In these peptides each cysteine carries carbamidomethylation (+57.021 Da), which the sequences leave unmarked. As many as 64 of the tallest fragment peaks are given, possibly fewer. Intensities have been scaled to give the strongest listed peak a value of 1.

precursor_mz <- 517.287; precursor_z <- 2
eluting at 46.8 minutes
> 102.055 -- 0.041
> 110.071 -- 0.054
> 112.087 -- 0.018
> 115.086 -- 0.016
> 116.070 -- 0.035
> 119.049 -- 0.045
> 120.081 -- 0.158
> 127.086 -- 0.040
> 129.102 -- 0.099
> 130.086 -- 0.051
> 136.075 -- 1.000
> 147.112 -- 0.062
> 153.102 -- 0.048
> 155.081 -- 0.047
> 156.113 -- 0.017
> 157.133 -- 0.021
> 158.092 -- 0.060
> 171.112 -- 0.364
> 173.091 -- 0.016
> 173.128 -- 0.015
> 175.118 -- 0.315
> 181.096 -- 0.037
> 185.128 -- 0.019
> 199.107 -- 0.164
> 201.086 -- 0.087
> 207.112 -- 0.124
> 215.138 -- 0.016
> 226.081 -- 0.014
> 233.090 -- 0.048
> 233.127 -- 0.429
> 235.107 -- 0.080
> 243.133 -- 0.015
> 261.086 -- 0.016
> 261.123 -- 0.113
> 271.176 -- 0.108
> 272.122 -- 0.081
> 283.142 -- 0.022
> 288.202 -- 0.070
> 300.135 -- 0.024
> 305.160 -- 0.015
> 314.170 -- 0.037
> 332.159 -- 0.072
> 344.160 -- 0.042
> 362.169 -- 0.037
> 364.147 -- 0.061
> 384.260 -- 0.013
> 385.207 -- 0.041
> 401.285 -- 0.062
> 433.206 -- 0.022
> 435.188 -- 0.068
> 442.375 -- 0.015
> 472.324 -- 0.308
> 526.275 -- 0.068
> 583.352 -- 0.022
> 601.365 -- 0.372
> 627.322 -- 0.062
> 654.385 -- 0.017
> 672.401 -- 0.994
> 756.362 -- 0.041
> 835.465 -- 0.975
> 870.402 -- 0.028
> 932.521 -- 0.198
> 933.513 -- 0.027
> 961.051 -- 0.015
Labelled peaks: y1 = 175.118, y2 = 288.202, y3 = 401.285, y4 = 472.324, y5 = 601.365, y6 = 672.401, y7 = 835.465, y8 = 932.521, b2 = 199.107, b3 = 362.169, b4 = 433.206, y1-NH3 = 158.092, y2-NH3 = 271.176, y3-NH3 = 384.260, y5-H2O = 583.352, y6-H2O = 654.385, b2-H2O = 181.096, b3-H2O = 344.160, a2 = 171.112, internal AI-CO = 157.133, internal AE-CO = 173.091, internal AI = 185.128, internal AE = 201.086, internal YA-CO = 207.112, internal PY-CO = 233.127, internal YA = 235.107, internal PY = 261.123, internal AEA = 272.122, internal EAI = 314.170, internal PYA = 332.159, internal YAE = 364.147, internal AEAI = 385.207, internal YAEA = 435.188, immonium E = 102.055, immonium R-NH3 = 112.087, immonium Y = 136.075
First choice: TPYAEAILR
Assignment confidence: very strong, 99%
PTMs: none; Intensity explained: 85%; Cleavages seen: 8 of 8; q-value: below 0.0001; Residues the ladder does not order: none

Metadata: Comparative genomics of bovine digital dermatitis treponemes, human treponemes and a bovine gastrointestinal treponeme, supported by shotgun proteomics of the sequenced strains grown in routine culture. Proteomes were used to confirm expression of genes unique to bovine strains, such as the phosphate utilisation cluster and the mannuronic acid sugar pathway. Recorded for this sample: material: cell pellet. Proteins were subjected to digestion with trypsin. The instrument was Q Exactive.